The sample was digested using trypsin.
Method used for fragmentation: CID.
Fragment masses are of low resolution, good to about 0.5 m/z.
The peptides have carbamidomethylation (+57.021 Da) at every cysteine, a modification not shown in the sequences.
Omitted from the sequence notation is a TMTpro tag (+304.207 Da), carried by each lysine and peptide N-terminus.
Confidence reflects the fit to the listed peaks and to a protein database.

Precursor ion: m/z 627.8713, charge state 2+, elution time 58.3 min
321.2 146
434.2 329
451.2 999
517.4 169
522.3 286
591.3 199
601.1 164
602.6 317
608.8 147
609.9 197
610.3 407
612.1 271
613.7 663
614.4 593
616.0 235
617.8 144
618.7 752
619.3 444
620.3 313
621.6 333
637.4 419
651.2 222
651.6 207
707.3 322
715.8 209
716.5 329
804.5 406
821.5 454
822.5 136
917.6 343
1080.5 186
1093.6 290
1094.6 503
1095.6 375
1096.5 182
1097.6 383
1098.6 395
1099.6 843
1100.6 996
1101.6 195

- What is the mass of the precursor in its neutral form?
  The expression (m/z − 1.00728) × 2 evaluates to 1253.728 Da.

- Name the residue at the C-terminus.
  Arginine, i.e. R.

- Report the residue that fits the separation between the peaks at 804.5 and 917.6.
  The residue matching the gap of 113.1 is leucine or isoleucine (L/I), residue mass 113.1.

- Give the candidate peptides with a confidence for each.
  ESVIALYR
ID confidence: 0.99

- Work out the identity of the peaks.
  321.2 -> y2-17, 434.2 -> b1, 451.2 -> y3, 522.3 -> y4, 618.7 -> p-18^2+, 804.5 -> b5, 821.5 -> y7, 822.5 -> y7 13C, 917.6 -> b6, 1080.5 -> b7

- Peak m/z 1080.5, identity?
  Assignment for m/z 1080.5: b7, i.e. the first 7 residues (ESVIALY), charge 1+.

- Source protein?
  Ubiquitin carboxyl-terminal hydrolase 28 (USP28, Q96RU2), residues 942 to 949.

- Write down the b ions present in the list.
  b1, b5, b6 and b7.